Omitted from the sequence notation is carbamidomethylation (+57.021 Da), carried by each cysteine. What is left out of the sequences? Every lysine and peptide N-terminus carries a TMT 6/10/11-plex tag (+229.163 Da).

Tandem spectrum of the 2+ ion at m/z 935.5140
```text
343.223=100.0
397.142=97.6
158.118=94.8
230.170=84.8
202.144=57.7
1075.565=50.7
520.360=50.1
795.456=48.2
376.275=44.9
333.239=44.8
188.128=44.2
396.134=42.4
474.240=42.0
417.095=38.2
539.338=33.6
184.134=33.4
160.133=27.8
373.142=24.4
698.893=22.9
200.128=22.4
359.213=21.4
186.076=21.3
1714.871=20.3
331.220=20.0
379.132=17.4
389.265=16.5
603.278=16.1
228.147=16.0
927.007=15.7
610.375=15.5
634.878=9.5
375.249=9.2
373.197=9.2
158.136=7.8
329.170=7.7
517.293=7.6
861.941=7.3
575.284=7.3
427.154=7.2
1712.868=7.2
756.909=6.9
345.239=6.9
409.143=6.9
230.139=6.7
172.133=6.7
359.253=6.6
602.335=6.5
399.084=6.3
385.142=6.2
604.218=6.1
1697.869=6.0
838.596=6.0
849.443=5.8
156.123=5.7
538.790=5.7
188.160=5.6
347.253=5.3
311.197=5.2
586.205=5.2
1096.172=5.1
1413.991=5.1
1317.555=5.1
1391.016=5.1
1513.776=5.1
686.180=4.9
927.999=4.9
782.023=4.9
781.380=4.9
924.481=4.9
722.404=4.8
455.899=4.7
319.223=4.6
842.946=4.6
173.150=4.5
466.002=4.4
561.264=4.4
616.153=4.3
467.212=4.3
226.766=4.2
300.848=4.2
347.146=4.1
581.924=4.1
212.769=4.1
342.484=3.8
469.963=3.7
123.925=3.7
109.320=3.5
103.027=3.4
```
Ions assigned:
tag ion 230.170
a1+ 331.220
b1+ 359.213
y1-NH3+ 359.253
y1+ 376.275
b2+ 474.240
y2+ 539.338
a3+ 575.284
int DEK 602.335
b3+ 603.278
y3+ 610.375
y8++ 698.893
y5+ 795.456
prec-NH3++ 927.007
b5+ 1075.565
Best hit: EDEKDGQAYK [0.99]
Modifications: only the fixed ones
Elemental formula: C73[13C]12H135N16[15N]3O27
Error: +2.5 ppm
Cleavages seen: 7 of 9
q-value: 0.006
From protein: Protein PALS2 (Pals2, Q9JLB0)
Taxon: Mus musculus
Observed mass: 1869.013 Da

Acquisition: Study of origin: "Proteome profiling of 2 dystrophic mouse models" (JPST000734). Biological source: Mus musculus. Conditions of this sample: strain: C57BL/6 background; material: tibialis anterior muscle; health: mixed: healthy and Duchenne muscular dystrophy models; time: 80 weeks of age; multiplexed genotypes: wild type, mdx, mdx52 (3 mice each); fraction: IEF fraction 35. Enzymatic digestion was performed using trypsin. MS instrument: Q Exactive | fragmentation: HCD.